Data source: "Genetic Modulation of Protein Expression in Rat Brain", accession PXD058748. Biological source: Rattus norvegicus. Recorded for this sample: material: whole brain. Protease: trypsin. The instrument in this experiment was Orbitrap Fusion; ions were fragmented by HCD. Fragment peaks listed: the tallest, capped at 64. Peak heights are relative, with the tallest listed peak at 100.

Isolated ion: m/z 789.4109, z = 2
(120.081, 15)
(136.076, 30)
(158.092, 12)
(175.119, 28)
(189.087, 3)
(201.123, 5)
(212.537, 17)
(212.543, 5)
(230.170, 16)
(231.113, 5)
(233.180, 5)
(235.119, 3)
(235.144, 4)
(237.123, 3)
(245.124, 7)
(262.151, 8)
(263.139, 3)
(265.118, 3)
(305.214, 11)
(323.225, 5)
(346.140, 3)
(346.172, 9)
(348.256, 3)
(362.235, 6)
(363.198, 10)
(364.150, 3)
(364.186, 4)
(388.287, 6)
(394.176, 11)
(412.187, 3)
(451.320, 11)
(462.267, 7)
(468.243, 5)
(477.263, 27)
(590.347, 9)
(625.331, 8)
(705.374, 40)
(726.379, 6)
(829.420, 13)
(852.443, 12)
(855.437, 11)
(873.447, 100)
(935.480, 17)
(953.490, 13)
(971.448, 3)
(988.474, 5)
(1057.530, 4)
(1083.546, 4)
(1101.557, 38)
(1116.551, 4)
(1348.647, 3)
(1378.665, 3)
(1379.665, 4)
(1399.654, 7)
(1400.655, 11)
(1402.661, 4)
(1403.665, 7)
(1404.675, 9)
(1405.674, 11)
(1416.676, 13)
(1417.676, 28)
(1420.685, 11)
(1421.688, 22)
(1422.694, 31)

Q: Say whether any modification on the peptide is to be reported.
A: Affirmative: a TMTpro tag on the N-terminus.

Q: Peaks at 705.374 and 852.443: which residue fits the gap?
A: Gap of 147.069 observed, consistent with residue mass 147.068 for phenylalanine (F).

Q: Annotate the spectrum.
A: y1 = 175.119 | y2 = 262.151 | y3 = 363.198 | y4 = 462.267 | y5 = 625.331 | y6 = 726.379 | y7 = 873.447 | y8 = 988.474 | y9 = 1101.557 | b1 = 362.235 | b2 = 477.263 | b3 = 590.347 | b4 = 705.374 | b5 = 852.443 | b6 = 953.490 | b7 = 1116.551 | y1-17 = 158.092 | y2-17 = 245.124 | y3-17 = 346.172 | y7-18 = 855.437 | y8-17 = 971.448 | y9-18 = 1083.546 | b6-18 = 935.480 | TS internal = 189.087 | VT internal = 201.123 | YV-28 internal = 235.144 | TY-28 internal = 237.123 | YV internal = 263.139 | TY internal = 265.118 | DFT-18 internal = 346.140 | DFT internal = 364.150 | TYV internal = 364.186 | FTY-18 internal = 394.176 | FTY internal = 412.187 | imm F = 120.081 | imm Y = 136.076 | intact tag = 305.214

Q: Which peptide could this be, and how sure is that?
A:
* (tmtpro)-GDLDFTYVTSR	secure, 99%